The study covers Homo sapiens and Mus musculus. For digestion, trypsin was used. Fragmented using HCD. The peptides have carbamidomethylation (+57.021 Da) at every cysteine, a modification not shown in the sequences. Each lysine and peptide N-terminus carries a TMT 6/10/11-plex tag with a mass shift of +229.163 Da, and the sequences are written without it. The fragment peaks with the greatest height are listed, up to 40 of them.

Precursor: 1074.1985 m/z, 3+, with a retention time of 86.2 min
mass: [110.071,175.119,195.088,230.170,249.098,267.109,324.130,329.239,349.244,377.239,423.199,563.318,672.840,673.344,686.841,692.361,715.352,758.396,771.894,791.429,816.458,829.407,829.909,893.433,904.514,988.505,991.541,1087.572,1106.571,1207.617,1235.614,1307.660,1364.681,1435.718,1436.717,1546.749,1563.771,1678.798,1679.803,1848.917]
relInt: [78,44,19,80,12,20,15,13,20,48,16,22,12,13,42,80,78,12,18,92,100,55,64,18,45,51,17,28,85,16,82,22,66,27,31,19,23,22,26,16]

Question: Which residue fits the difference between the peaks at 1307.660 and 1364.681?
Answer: A residue mass of 57.021, that of glycine (G), matches the observed gap of 57.021.

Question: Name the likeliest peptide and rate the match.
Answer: FWEVISDEHGIDQAGGYVGDSALQLER 0.99

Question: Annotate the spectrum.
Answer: immonium H at 110.071, y1 at 175.119, internal HG at 195.088, tag ion at 230.170, internal EH-18 at 249.098, internal EH at 267.109, internal EHG at 324.130, a1 at 349.244, b1 at 377.239, internal HGID at 423.199, b2 at 563.318, b9^2 at 686.841, b3 at 692.361, b10^2 at 715.352, b11^2 at 771.894, b4 at 791.429, y7 at 816.458, b12^2 at 829.407, b12^2+i at 829.909, b13^2 at 893.433, b5 at 904.514, y9 at 988.505, b6 at 991.541, y10 at 1087.572, b7 at 1106.571, a8 at 1207.617, b8 at 1235.614, y12 at 1307.660, y13 at 1364.681, y14 at 1435.718, y14+i at 1436.717, y15-17 at 1546.749, y15 at 1563.771, y16 at 1678.798, y16+i at 1679.803, y18 at 1848.917

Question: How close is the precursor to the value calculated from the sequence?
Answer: Calculated m/z: 1074.1965; error: +1.9 ppm.

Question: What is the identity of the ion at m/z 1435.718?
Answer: Identity of m/z 1435.718: y14 - the last 14 residues (AGGYVGDSALQLER), charge 1+.

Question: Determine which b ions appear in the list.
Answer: b1, b2, b3, b4, b5, b6, b7, b8, b9, b10, b11, b12 and b13.